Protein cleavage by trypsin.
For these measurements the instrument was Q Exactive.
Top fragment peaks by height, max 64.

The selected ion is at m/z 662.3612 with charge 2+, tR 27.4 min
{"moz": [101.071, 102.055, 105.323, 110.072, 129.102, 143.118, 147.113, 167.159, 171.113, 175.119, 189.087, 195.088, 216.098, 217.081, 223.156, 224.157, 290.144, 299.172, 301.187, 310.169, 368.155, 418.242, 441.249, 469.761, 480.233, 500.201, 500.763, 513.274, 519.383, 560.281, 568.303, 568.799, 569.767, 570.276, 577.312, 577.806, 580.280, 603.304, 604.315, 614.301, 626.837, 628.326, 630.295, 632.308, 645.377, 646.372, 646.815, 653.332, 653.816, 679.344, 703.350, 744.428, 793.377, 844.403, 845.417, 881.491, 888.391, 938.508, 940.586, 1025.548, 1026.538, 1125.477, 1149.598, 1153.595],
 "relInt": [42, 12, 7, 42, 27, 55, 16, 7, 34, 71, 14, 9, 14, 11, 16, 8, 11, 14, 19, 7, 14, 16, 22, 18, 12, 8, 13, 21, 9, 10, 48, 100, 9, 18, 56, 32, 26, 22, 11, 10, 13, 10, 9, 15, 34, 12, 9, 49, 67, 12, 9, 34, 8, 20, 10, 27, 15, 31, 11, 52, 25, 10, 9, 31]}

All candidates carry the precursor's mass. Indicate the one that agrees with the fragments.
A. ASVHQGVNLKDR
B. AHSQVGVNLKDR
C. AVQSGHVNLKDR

C fits best. Counting the matched b and y ions gives 9 for A, 9 for B and 19 for C.

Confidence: 99%
Marked peaks: 101.071 is imm. Q | 110.072 is imm. H | 143.118 is a2 | 171.113 is b2 | 175.119 is y1 | 195.088 is internal-GH | 216.098 is internal-QS | 290.144 is y2 | 299.172 is b3 | 418.242 is y3 | 441.249 is y7^2 | 469.761 is y8^2 | 513.274 is y9^2 | 568.303 is y10-18^2 | 568.799 is y10-17^2 | 577.312 is y10^2 | 580.280 is b6 | 626.837 is y11^2 | 645.377 is y5 | 679.344 is b7 | 744.428 is y6 | 881.491 is y7 | 938.508 is y8 | 1025.548 is y9 | 1149.598 is b11 | 1153.595 is y10